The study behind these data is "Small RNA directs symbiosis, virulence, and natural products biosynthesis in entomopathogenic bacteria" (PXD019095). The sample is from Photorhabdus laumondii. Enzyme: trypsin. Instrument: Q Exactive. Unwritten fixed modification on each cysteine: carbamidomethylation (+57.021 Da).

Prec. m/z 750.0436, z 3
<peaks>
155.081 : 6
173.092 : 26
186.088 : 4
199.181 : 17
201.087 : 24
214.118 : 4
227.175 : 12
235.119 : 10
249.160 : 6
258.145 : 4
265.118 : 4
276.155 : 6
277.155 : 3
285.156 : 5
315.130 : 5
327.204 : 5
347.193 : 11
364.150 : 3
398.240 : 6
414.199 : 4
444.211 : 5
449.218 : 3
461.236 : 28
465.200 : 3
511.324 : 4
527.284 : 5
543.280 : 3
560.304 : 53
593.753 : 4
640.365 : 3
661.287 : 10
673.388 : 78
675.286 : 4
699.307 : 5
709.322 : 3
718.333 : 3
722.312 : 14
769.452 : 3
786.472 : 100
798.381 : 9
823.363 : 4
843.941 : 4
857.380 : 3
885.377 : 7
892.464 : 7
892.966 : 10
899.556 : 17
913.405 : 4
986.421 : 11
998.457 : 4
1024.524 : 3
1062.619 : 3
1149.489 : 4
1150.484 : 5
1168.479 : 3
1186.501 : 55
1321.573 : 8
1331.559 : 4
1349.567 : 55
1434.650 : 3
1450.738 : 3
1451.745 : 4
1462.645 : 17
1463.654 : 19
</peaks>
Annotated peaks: 276.16 (y2 +EK); 347.19 (y3 +A); 461.24 (y4 +N); 560.30 (y5 +V); 673.39 (y6 +I); 786.47 (y7 +I); 899.56 (y8 +I); 1062.62 (y9 +Y); 1450.74 (y13); 843.94 (y15 2+ +HV); 892.46 (y16 2+ +P); 1024.52 (y18 2+ +YT); 201.09 (b2 +AE); 364.15 (b3 +Y); 465.20 (b4 +T); 699.31 (b6 +PH); 798.38 (b7 +V); 913.41 (b8 +D); 1186.50 (b11 +TGD); 593.75 (b11 2+); 1349.57 (b12 +Y); 675.29 (b12 2+); 1462.65 (b13 +I); 258.15 (y2-H2O); 444.21 (y4-NH3); 543.28 (y5-NH3); 769.45 (y7-NH3); 1331.56 (b12-H2O); 173.09 (a2); 1321.57 (a12); 1434.65 (a13); 186.09 (NA internal); 199.18 (II-CO internal); 214.12 (VN internal); 227.18 (II internal); 235.12 (PH internal); 249.16 (YI-CO internal); 265.12 (YT internal); 277.16 (YI internal); 285.16 (VNA internal); 315.13 (NAE internal); 327.20 (IVN internal); 398.24 (IVNA internal); 414.20 (VNAE internal); 449.22 (PHVD internal); 892.97 (y16 2+ 13C); 1451.75 (y13 13C); 1463.65 (b13 13C)
Possible peptides:
1. AEYTPHVDTGDYIIIVNAEK - 0.99
Elemental formula: C101H154N24O34
Matched intensity: 88%
Cleavages seen: 15 of 19
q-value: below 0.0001
Organism: Photorhabdus laumondii
Neutral mass: 2247.109 Da
Stretches of unproven order: A1-E2, T9-D11, E19-K20